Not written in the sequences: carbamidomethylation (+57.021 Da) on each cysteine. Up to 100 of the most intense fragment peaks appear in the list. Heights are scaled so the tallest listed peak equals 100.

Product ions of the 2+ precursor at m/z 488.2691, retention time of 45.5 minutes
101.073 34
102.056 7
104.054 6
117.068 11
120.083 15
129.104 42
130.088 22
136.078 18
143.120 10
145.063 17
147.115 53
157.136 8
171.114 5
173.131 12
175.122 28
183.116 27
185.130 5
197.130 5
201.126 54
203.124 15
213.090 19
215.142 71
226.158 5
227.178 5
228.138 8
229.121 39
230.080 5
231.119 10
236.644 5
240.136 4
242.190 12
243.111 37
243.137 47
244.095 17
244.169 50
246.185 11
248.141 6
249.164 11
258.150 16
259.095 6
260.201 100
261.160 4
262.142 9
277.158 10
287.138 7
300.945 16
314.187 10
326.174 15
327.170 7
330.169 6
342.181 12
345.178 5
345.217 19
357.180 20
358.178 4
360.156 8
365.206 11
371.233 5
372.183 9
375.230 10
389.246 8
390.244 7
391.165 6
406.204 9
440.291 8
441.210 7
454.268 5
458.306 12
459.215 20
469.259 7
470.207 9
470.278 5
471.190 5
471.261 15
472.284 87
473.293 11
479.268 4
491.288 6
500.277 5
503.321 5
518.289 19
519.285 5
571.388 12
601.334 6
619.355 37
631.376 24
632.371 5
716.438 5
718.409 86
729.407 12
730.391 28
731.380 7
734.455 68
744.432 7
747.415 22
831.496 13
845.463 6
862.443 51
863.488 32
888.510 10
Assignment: LDQFPDLK
Chance of being right: 99%
Modifications: none | Chemical formula: C45H70N10O14 | Cleavages seen: 7 of 7 | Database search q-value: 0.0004 | Precursor neutral mass: 974.524 Da
What each peak is:
mz,ion
101.073,Q immonium
120.083,F immonium
129.104,y1-H2O
130.088,y1-NH3
147.115,y1
201.126,a2
229.121,b2
236.644,y4++
242.190,y2-H2O
260.201,y2
326.174,PDL internal
357.180,b3
365.206,y6-H2O++
375.230,y3
391.165,DQF internal
454.268,y4-H2O
472.284,y4
619.355,y5
729.407,y6-H2O
730.391,y6-NH3
747.415,y6
862.443,y7
Apparently also in the isolation window: IEYILTPK/2 at m/z 488.80, with b2 243.137, y2 244.169, y3 345.217, b3 406.204, y4 458.306, b4 519.285, y5 571.388, b5 632.371, y6 734.455

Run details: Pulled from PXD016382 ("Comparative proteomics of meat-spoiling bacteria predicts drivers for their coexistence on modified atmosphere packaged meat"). Sample details: material: bacterial cells; medium: meat simulation medium; time: exponential growth phase. The protease used was trypsin. Measured on Q Exactive HF-X (HCD).